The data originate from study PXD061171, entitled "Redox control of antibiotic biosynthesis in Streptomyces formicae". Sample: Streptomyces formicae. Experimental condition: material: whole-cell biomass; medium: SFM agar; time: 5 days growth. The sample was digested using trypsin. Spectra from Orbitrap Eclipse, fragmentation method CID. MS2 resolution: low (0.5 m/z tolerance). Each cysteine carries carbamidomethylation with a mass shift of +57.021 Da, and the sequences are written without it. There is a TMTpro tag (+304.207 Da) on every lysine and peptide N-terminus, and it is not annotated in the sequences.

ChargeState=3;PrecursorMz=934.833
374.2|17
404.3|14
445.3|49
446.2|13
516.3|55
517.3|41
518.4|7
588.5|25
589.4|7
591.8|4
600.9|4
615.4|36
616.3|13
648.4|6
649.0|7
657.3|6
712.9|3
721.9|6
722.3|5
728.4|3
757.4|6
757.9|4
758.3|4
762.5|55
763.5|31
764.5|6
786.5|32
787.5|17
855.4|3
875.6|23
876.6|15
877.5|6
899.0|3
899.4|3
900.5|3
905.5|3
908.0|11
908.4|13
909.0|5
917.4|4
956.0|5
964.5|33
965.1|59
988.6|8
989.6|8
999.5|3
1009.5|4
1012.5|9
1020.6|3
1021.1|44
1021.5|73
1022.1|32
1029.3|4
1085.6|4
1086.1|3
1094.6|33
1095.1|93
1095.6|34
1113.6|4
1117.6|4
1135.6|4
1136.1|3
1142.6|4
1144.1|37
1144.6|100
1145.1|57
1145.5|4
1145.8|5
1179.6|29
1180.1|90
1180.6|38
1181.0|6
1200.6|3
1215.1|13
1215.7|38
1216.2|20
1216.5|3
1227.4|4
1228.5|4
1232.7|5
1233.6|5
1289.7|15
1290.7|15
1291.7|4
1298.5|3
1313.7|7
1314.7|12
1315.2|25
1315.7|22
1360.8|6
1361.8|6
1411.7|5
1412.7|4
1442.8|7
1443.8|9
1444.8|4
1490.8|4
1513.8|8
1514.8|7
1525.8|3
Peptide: VLAPTPDDSLEAGDELLFVAAQAR
Confidence: confident
Alternatives: none close
Modifications: only the fixed ones; Elemental formula: C118[13C]7H201N29[15N]2O41; Monoisotopic mass: 2801.4772 Da; Bond coverage: 18 of 23; Measured neutral mass: 2801.477 Da
Peak labels: b19²⁺ = 1144.6 | b20²⁺ = 1180.1 | y5 = 516.3 | y7 = 762.5 | y4 = 445.3 | b17²⁺ = 1021.1 | y6 = 615.4 | b8-H2O = 1095.6 | b16²⁺ = 964.5 | b18²⁺ = 1094.6 | b5 = 786.5 | y7+i = 763.5 | b3 = 588.5 | b23²⁺ = 1315.2 | y8 = 875.6 | y3 = 374.2 | b5+i = 787.5 | y8+i = 876.6 | y12 = 1289.7 | b1 = 404.3 | b21²⁺ = 1215.1 | b15²⁺ = 908.4 | y6+i = 616.3 | y4+i = 446.2 | y9 = 988.6 | b12 = 1513.8 | b3+i = 589.4 | b10 = 1313.7 | b12+i = 1514.8 | b11 = 1442.8 | y13+i = 1361.8 | y13 = 1360.8 | b12²⁺ = 757.4 | y11 = 1232.7 | y10 = 1117.6 | b8 = 1113.6 | b9 = 1200.6